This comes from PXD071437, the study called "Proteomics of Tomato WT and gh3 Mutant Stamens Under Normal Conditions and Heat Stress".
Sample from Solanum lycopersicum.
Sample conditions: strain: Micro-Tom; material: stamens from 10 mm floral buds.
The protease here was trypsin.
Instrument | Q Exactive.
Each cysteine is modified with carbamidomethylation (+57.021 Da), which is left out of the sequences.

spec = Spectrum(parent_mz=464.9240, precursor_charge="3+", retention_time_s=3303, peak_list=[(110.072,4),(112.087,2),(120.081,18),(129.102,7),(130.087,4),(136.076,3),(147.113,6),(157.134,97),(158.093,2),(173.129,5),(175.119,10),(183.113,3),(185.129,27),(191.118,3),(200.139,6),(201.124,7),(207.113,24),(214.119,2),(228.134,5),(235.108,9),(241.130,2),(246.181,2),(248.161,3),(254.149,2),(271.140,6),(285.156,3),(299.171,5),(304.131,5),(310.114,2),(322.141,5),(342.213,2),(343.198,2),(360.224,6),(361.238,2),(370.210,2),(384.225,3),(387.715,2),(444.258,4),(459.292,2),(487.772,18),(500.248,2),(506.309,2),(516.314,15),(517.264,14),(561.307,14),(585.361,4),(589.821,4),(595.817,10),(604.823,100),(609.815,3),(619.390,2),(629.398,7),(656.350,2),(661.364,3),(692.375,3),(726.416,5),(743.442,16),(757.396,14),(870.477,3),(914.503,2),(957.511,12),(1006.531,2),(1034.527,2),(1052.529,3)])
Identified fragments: 112.087 immonium R-NH3 | 120.081 immonium F | 157.134 a2+ | 158.093 y1-NH3+ | 173.129 internal IS-CO | 175.119 y1+ | 183.113 internal IS-H2O | 185.129 b2+ | 201.124 internal IS | 207.113 internal SF-CO | 235.108 internal SF | 254.149 b3-H2O+ | 304.131 internal SFS-H2O | 322.141 internal SFS | 387.715 y7++ | 444.258 y8++ | 487.772 y9++ | 500.248 y5-NH3+ | 561.307 y10++ | 595.817 y11-H2O++ | 604.823 y11++ | 656.350 y6-NH3+ | 661.364 y12++ | 757.396 y7-NH3+ | 870.477 y8-NH3+ | 957.511 y9-NH3+
Candidate sequences:
1) AISFSITRPASSR | 50%
2) AISFSLTRPASSR | 50%
Leucine and isoleucine cannot be told apart here.
Measured neutral mass: 1391.750 Da
Probable second peptide in the scan: ALNLGVNVK, charge 2, m/z 464.28; its peaks: 147.113 y1+ | 246.181 y2+ | 299.171 b3+ | 360.224 y3+ | 459.292 y4+ | 516.314 y5+ | 629.398 y6+ | 743.442 y7+